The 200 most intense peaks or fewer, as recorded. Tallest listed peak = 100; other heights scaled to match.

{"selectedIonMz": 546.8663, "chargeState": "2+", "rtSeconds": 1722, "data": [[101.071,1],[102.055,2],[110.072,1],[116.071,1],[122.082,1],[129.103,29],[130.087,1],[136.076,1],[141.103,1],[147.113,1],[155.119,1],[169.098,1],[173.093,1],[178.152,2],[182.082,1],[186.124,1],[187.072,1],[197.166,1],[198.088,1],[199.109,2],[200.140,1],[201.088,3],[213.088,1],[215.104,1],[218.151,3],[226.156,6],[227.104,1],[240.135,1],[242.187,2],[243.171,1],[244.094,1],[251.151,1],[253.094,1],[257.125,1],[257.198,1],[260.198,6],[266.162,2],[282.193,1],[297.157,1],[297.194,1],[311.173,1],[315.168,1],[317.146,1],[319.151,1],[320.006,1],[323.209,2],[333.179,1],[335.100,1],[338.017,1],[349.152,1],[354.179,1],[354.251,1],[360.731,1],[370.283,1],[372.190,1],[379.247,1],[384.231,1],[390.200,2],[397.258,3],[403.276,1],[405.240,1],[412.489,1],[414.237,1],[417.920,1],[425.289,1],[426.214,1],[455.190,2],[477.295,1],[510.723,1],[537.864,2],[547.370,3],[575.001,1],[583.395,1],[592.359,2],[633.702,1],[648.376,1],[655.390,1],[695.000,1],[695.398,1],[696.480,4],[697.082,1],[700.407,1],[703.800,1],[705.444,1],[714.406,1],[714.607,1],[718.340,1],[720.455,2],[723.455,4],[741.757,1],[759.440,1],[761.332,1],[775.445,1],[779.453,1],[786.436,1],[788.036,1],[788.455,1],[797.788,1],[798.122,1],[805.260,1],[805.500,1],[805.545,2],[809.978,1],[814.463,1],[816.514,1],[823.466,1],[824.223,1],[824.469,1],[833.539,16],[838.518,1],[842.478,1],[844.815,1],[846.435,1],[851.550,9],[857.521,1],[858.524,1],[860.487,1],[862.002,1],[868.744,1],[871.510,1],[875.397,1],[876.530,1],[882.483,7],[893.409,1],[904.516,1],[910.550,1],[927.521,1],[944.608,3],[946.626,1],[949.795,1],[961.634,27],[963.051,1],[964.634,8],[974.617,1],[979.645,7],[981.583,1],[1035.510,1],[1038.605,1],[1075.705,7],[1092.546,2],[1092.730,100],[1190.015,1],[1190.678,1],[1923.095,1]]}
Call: KLKNVIHKI, 0.99
PTMs: none
Molecular formula: C51H93N15O11
Theoretical neutral mass: 1091.7179 Da
Precursor error: +0.1 ppm
Bonds covered: 7 of 8
Protein's organism: Homo sapiens
Order taken from the database: N4-V5
Ion assignments:
- 110.072: imm(H)
- 242.187: b2
- 243.171: y2-NH3
- 260.198: y2
- 370.283: b3
- 379.247: y3-H2O
- 397.258: y3
- 537.864: parent-H2O^2+
- 583.395: b5
- 696.480: b6
- 723.455: y6
- 805.545: a7
- 816.514: b7-NH3
- 833.539: b7
- 851.550: y7
- 944.608: b8-NH3
- 961.634: b8
- 964.634: y8
- 1092.730: parent

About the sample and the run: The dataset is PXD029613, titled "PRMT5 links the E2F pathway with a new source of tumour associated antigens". The sample was obtained from Homo sapiens. The sample: strain: HCT116; material: colon cancer cells. Digestion: none; peptides measured without protease treatment. The instrument used was Orbitrap Fusion Lumos.